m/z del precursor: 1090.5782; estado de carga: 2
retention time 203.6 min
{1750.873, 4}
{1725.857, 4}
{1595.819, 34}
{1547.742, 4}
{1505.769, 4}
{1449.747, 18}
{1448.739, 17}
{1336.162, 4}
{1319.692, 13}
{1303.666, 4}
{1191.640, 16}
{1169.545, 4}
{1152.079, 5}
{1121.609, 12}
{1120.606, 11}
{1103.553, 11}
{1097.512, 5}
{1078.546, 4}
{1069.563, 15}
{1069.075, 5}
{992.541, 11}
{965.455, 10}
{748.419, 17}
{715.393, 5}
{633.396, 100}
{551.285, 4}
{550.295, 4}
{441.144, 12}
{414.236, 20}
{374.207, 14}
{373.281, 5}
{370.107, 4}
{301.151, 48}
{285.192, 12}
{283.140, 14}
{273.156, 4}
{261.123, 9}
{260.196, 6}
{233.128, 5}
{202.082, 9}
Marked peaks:
260.196: y2+ +IK
373.281: y3+ +L
633.396: y5+ +PY
748.419: y6+ +D
992.541: y8+ +ML
1120.606: y9+ +Q
1191.640: y10+ +A
1319.692: y11+ +Q
1448.739: y12+ +E
1595.819: y13+ +F
202.082: b2+ +NS
301.151: b3+ +V
414.236: b4+ +L
1547.742: b13+
283.140: b3-H2O+
273.156: a3+
233.128: int PY-CO
261.123: int PY
285.192: int LK(+43.01)
374.207: int PYL
1121.609: y9+ M+1
1449.747: y12+ M+1
Putative IDs:
  NSVLK(+43.01)FEQAQMLDPYLIK | near certain, 99%
Modified residues: carbamylation on K5
Chemical formula: C99H158N24O29S
Monoisotopic mass: 2179.1347 Da
Error: +3.3 ppm
Cleavages seen: 13 of 17
From protein: Anaphase-promoting complex subunit 7 (ANAPC7, Q9UJX3)
Protein's organism: Homo sapiens

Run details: This one is from Homo sapiens. Cleaved with trypsin. Fragmentation = HCD.